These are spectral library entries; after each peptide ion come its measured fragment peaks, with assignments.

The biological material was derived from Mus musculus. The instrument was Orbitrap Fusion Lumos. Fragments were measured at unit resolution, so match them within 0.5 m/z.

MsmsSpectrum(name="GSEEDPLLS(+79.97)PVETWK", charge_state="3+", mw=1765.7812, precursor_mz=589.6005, mz=[130.1, 147.0, 175.2, 183.3, 211.2, 213.1, 256.1, 272.2, 308.2, 326.2, 357.3, 387.2, 415.0, 436.3, 454.4, 455.3, 471.5, 518.3, 545.4, 563.2, 567.5, 568.4, 569.3, 576.7, 666.4, 667.3, 668.4, 682.4, 714.5, 753.4, 759.5, 780.4, 781.3, 829.6, 856.5, 916.6, 941.6, 942.6, 955.6, 1054.6], intensity=[9, 10, 7, 17, 9, 9, 9, 7, 8, 11, 17, 7, 10, 9, 100, 25, 8, 7, 7, 9, 11, 10, 29, 18, 7, 32, 11, 10, 8, 7, 9, 21, 8, 9, 8, 12, 13, 11, 9, 9], assignment=["y1-17", "y1", "", "", "", "", "b3-18", "", "b6^2+", "", "", "", "y7-98^2+", "", "", "", "y8-98^2+", "b5", "y4-18", "y4", "", "", "", "y9^2+ or y10-98^2+", "", "b12^2+", "", "", "", "", "y6", "", "", "", "", "", "", "", "", "y9-98"])
Confidence: secure, 98%

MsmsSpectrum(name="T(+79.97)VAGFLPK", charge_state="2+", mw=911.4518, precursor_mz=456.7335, mz=[129.2, 130.2, 139.2, 147.2, 150.1, 157.1, 167.1, 173.1, 183.1, 185.2, 194.1, 199.2, 208.2, 209.2, 211.2, 213.1, 217.2, 224.2, 226.2, 227.2, 236.2, 237.1, 242.2, 244.2, 254.2, 264.2, 282.1, 284.2, 353.2, 355.2, 371.2, 454.3, 460.3, 523.3, 541.3, 561.3, 563.3, 632.4, 670.3, 747.4], intensity=[18, 6, 11, 19, 5, 5, 13, 5, 5, 4, 4, 4, 6, 4, 7, 7, 5, 5, 19, 4, 14, 5, 9, 100, 4, 11, 96, 4, 6, 12, 5, 5, 8, 4, 5, 8, 5, 19, 5, 8], assignment=["y1-18", "", "", "y1", "", "", "", "", "b2-98", "", "", "", "", "", "", "", "", "", "y2-18", "", "", "", "", "y2", "b3-98", "", "", "", "", "", "", "", "", "", "", "y5", "", "y6", "", ""])
Confidence: secure, 99%